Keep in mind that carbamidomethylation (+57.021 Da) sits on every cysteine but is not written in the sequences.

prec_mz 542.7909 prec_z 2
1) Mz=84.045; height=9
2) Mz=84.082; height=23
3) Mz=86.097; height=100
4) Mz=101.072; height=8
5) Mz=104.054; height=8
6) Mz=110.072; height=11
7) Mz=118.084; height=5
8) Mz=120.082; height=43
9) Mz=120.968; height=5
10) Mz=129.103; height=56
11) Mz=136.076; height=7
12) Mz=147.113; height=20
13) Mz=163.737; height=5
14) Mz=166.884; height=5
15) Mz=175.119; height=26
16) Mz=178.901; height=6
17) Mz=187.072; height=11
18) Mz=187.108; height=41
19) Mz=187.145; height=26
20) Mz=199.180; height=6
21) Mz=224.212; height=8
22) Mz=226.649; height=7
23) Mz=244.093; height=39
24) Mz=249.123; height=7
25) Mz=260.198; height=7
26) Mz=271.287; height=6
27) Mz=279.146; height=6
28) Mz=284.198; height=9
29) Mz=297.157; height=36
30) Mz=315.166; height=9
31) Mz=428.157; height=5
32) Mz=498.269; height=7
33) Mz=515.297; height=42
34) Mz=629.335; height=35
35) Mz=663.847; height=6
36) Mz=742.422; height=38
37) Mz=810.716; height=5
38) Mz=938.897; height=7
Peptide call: ADGVLNPSGVR 99%
Calculated mass: 1083.5673 Da
Error: -0.0 ppm
Explained intensity: 43%
Cleavages seen: 6 of 10
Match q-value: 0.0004
Protein match: Acetoacetyl-CoA synthetase (SMACR_04065, A0A8S8ZZH3)
Organism: Sordaria macrospora
Observed mass: 1083.567 Da
Stretches of unproven order: A1-D2, P7-V10
Identified fragments: 175.119: y1, 515.297: y5, 629.335: y6, 742.422: y7, 187.072: b2, 244.093: b3, 498.269: y5-NH3, 86.097: Imm-L/I

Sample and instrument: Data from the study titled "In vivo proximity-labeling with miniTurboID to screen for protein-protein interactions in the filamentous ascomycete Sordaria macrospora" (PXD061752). The biological source of the sample is Sordaria macrospora. Experimental condition: material: mycelium, biotin affinity-enriched proteins; medium: Biomalt maize medium. The protease here was trypsin. MS/MS acquired on Q Exactive HF. Peaks come from MaxQuant's processed lists, in which most multiply charged fragments are given as 1+.